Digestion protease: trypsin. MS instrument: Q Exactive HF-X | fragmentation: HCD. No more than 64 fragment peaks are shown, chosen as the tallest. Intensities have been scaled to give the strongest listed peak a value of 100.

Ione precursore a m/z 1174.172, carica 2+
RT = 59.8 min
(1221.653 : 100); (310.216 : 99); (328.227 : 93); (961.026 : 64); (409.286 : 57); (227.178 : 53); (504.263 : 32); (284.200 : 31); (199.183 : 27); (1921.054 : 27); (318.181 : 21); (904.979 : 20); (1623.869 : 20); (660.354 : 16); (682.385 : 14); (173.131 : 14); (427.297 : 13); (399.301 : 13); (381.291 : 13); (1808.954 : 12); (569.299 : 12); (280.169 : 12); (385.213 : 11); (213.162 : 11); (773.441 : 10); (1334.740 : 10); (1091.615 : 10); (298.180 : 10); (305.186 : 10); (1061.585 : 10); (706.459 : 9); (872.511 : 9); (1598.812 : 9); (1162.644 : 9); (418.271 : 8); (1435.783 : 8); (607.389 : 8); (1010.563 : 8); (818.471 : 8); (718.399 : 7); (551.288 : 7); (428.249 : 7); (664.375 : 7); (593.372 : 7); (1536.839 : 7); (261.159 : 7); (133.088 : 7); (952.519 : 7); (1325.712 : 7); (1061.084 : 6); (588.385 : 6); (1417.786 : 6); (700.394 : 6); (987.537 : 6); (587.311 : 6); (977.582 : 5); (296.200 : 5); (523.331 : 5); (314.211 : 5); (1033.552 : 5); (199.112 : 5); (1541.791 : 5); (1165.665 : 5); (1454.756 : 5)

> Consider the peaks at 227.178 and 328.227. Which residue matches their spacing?
The peaks are 101.049 apart, matching threonine (T) with residue mass 101.048.

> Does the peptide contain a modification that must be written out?
None.

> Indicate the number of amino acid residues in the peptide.
Peptide length = 23 residues.

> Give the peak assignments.
y3 +GGK 261.159 | y4 +G 318.181 | y5 +W 504.263 | y7 +GV 660.354 | y8 +L 773.441 | y9 +V 872.511 | y10 +D 987.537 | y12 +PH 1221.653 | y13 +I 1334.740 | y14 +T 1435.783 | y14++ 718.399 | y15 +T 1536.839 | y16 +S 1623.869 | y19 +PTV 1921.054 | y19++ 961.026 | y20++ +V 1010.563 | y21++ +T 1061.084 | b2 +LI 227.178 | b3 +T 328.227 | b4 +V 427.297 | y14-H2O 1417.786 | y19-NH3++ 952.519 | b3-H2O 310.216 | b4-H2O 409.286 | b6-H2O 607.389 | b7-H2O 706.459 | a2 199.183 | a4 399.301 | prec-NH3++ 1165.665 | int. PT 199.112 | int. VL 213.162 | int. TVP-H2O 280.169 | int. ITV-H2O 296.200 | int. TVP 298.180 | int. ITV 314.211 | int. PTVS 385.213 | int. PTVSTT 587.311 | y21++ isotope 1061.585

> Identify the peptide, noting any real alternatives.
LITVPTVSTTIPHDVLGVWGGGK
ID confidence: 99%
Alternative assignments: none

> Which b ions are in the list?
b2, b3 and b4.

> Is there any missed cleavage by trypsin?
Missed cleavages: none.

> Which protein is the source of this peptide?
Small ribosomal subunit protein uS5 (rpsE, A0AB35FZU4, Leuconostoc gelidum), residues 73 to 95.

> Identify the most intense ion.
That peak, m/z 1221.653, is y12: the last 12 residues (PHDVLGVWGGGK), charge 1+.